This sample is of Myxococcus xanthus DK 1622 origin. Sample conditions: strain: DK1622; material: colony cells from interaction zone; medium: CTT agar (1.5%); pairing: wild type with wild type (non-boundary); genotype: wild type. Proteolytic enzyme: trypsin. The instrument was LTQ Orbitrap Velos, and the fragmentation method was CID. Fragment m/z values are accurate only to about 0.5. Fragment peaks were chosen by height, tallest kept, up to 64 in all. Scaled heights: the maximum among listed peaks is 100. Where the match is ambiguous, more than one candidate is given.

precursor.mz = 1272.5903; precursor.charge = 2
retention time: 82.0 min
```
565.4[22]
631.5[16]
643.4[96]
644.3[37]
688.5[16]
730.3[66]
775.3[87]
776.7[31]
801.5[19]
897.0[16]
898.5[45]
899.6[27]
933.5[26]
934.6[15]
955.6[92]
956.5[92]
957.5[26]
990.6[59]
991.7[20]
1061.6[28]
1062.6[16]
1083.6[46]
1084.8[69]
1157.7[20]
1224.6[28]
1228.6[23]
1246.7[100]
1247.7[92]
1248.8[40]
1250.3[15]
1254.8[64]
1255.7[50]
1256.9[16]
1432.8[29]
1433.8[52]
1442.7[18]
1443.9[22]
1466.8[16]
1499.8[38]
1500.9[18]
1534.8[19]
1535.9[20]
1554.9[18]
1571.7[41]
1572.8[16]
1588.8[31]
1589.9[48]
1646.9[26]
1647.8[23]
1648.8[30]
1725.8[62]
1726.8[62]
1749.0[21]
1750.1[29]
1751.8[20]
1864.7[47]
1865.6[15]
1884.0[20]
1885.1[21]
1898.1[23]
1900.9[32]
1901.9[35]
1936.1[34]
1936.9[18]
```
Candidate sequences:
  QGLDAYGNPEGSMYAGGTPLFNER (90%)
  FGLYQADTNTWYQGPASPANVSR picked at isotope +1 (5%)
The evidence is split between these peptides.
Backbone bonds with an ion: 9 of 23; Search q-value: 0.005; Source protein: Uncharacterized protein (MXAN_4070, Q1D525); Residues the ladder does not order: Q1-N8, P9-E10, S12-M13, G17-T18, P19-L20, F21-R24
Fragment annotation, assuming the first:
775.3	y6
1725.8	y16
1726.8	y16 13C
990.6	y9
898.5	b9-H2O
1499.8	y14
1061.6	y10
1224.6	y11
899.6	b9-H2O 13C
933.5	y8
565.4	y4
1751.8	b18-H2O
991.7	y9 13C
801.5	b8-H2O
1442.7	y13
1554.9	b15
1500.9	y14 13C
631.5	b6-NH3
688.5	b7-NH3
1062.6	y10 13C
934.6	y8 13C